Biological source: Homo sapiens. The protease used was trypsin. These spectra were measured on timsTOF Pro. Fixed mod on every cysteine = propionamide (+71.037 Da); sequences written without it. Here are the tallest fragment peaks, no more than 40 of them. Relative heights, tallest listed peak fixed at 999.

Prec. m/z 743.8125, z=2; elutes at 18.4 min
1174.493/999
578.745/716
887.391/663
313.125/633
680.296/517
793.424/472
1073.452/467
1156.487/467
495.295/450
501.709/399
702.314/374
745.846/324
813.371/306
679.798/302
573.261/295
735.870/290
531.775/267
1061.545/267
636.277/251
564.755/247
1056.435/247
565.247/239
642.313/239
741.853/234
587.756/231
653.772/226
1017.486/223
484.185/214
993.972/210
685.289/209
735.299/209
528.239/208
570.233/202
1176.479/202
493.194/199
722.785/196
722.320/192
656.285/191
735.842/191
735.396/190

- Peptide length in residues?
  It contains 13 residues.

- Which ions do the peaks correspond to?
  y2 313.13, b9-NH3^2 493.19, b9^2 501.71, y10-NH3^2 570.23, b5 573.26, y10^2 578.75, b11^2 587.76, b6-NH3 685.29, b6 702.31, parent-NH3^2 735.30, b8 887.39, b10-NH3 1056.44, b10 1073.45, y10 1156.49, b11 1174.49

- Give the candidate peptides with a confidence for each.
  SENKNEGQDATMY
How sure: near certain, 99%

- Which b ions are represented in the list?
  b5, b6, b8, b9, b10 and b11.

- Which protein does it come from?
  Neuroplastin (NPTN, Q9Y639), residues 246 to 258.

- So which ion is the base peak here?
  m/z 1174.493, ion b11, the first 11 residues (SENKNEGQDAT), charge 1+.